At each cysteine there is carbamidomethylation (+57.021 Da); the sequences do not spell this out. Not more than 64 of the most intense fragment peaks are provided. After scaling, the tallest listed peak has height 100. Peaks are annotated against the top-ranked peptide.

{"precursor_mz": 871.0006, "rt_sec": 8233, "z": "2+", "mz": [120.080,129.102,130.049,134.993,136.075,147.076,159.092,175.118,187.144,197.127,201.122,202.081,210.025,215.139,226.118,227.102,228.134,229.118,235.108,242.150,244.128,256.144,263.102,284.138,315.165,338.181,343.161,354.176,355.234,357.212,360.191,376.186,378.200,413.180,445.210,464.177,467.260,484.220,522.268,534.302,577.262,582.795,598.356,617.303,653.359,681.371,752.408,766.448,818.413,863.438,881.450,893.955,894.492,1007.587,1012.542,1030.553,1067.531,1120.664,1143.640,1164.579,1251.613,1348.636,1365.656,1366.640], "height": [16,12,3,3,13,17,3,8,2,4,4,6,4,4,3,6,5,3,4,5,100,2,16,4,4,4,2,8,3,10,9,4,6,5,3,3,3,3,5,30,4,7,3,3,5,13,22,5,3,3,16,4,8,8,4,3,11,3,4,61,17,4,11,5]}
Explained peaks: 130.049: y1-NH3, 136.075: Imm-Y, 147.076: y1, 187.144: a2, 197.127: b2-H2O, 215.139: b2, 226.118: y2-H2O, 227.102: y2-NH3, 244.128: y2, 315.165: int QSV, 354.176: int PAGQ, 355.234: int LLQ, 357.212: y3, 360.191: b3-H2O, 378.200: b3, 467.260: y4-H2O, 598.356: y5, 1007.587: y9-H2O, 1012.542: b10-H2O, 1030.553: b10, 1143.640: b11
Best match: ITYLPAGQSVLLQLPQ
How sure: 0.90
Residues whose order the peaks leave open: I1-T2, L4-V10, L12-Q13

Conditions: The study covers Homo sapiens and Mus musculus. The digest was prepared with trypsin. Analysis was carried out on Q Exactive.